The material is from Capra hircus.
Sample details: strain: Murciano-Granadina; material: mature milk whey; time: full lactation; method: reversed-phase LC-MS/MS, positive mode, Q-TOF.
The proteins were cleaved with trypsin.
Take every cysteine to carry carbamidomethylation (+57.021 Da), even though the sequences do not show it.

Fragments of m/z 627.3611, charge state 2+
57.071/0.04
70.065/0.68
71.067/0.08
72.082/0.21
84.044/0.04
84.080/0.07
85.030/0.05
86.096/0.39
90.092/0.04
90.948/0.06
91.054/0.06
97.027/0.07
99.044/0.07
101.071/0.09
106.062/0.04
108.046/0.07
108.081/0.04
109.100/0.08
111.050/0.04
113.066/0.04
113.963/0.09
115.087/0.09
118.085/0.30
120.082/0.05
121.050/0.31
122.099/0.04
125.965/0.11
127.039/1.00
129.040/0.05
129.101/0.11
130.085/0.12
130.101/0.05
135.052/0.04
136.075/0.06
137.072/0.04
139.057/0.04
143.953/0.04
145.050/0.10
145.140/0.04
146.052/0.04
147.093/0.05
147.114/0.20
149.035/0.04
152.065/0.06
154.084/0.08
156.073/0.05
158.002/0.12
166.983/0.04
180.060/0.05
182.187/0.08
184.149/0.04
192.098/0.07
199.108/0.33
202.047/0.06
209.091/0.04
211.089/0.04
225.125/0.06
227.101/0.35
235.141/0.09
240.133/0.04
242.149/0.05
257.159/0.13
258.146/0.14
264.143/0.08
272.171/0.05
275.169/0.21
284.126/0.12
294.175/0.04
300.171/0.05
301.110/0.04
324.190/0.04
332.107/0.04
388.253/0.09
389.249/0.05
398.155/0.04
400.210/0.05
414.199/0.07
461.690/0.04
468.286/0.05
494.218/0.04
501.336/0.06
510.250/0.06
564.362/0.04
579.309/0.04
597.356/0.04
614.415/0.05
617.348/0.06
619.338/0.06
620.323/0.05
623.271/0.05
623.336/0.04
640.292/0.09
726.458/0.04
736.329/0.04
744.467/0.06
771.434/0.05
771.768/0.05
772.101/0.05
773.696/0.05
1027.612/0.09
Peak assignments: 147.114 = y1, 275.169 = y2, 388.253 = y3, 501.336 = y4, 614.415 = y5, 1027.612 = y9, 227.101 = b2, 284.126 = b3, 640.292 = b6, 129.101 = y1-H2O, 130.085 = y1-NH3, 257.159 = y2-H2O, 258.146 = y2-NH3, 209.091 = b2-H2O, 494.218 = b5-NH3, 623.271 = b6-NH3, 199.108 = a2, 301.110 = int EGN, 414.199 = int EGNL, 70.065 = immonium P, 84.044 = immonium E-H2O, 84.080 = immonium K-NH3, 86.096 = immonium L/I, 101.071 = immonium Q, 71.067 = immonium P iso1
Candidate: PEGNLEILLQK
Confidence: high
Competing matches: nothing close
Modifications: none | Elemental formula: C56H96N14O18 | Calculated mass: 1252.7027 Da | Mass error: +3.9 ppm | Share of listed intensity explained: 39% | Specificity: one end was not made by the enzyme